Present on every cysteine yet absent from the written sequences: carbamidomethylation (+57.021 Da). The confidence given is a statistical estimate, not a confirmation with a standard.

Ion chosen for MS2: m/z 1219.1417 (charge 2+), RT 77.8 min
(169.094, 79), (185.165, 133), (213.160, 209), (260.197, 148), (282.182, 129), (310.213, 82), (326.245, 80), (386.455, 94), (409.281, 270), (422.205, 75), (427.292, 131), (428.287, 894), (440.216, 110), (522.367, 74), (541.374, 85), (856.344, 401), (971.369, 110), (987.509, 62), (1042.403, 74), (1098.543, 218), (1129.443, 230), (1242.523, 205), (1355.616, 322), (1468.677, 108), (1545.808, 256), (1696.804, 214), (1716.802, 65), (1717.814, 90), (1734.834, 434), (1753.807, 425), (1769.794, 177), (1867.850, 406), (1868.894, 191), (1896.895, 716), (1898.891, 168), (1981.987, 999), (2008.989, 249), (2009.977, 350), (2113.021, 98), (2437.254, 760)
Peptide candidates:
  VLLTIYNSGDNFLSSSYLPALK plus a sodium ion in place of a proton (+21.982 Da), site not determined [40%]
Precursor neutral mass: 2436.269 Da
Matched peaks:
ion	m/z
y2	260.197
y4	428.287
y5	541.374
y16	1734.834
b2	213.160
b3	326.245
b4	427.292
b10	1098.543
b17	1896.895
b18	2009.977
y16-NH3	1717.814
b4-H2O	409.281
b5-H2O	522.367
b16-NH3	1716.802
a2	185.165
a17	1868.894
a18	1981.987
parent	2437.254
int LPA	282.182

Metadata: Sample details: organism: Treponema phagedenis; material: cell pellet. Digestion enzyme: trypsin. For these measurements the instrument was Q Exactive.